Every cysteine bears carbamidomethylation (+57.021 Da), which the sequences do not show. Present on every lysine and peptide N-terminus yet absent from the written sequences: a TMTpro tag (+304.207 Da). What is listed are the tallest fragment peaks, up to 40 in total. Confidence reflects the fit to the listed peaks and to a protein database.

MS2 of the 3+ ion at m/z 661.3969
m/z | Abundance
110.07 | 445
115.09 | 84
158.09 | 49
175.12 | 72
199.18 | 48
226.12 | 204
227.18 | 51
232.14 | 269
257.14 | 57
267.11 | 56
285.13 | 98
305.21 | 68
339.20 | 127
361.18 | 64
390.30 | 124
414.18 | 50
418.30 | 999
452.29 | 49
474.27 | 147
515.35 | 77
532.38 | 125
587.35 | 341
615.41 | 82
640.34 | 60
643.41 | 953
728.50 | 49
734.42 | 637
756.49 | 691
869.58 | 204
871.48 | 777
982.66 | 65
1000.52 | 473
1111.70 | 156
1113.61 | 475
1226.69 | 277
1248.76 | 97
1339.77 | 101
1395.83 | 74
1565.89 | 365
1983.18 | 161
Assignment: IPQLLLEHFILEGR [high, 99%]
Share of listed intensity explained: 91%; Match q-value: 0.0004; Protein match: ATP-dependent RNA helicase DHX30 (DHX30, A0A9F2RBY5); Taxon: Python bivittatus; Precursor neutral mass: 1981.169 Da; Order not fixed by the main ion series: none
Matched peaks: [(110.07, "imm H"), (158.09, "y1-NH3"), (175.12, "y1"), (199.18, "LL-CO internal"), (226.12, "PQ internal"), (227.18, "LL internal"), (232.14, "y2"), (257.14, "HF-CO internal"), (267.11, "EH internal"), (285.13, "HF internal"), (305.21, "whole tag"), (339.20, "PQL internal"), (361.18, "y3"), (390.30, "a1"), (414.18, "EHF internal"), (418.30, "b1"), (452.29, "PQLL internal"), (474.27, "y4"), (515.35, "b2"), (587.35, "y5"), (615.41, "a3"), (643.41, "b3"), (728.50, "a4"), (734.42, "y6"), (756.49, "b4"), (869.58, "b5"), (871.48, "y7"), (982.66, "b6"), (1000.52, "y8"), (1111.70, "b7"), (1113.61, "y9"), (1226.69, "y10"), (1248.76, "b8"), (1339.77, "y11"), (1395.83, "b9")]

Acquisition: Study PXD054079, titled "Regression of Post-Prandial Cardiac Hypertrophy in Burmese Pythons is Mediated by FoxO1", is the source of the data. Origin (species): Python bivittatus. The sample: material: heart ventricle tissue; mixed: pooled feeding timepoints (TMT multiplex). Protease for the digest: trypsin. Source instrument: Q Exactive HF-X. Note that fragments of known charge are reported as if singly charged.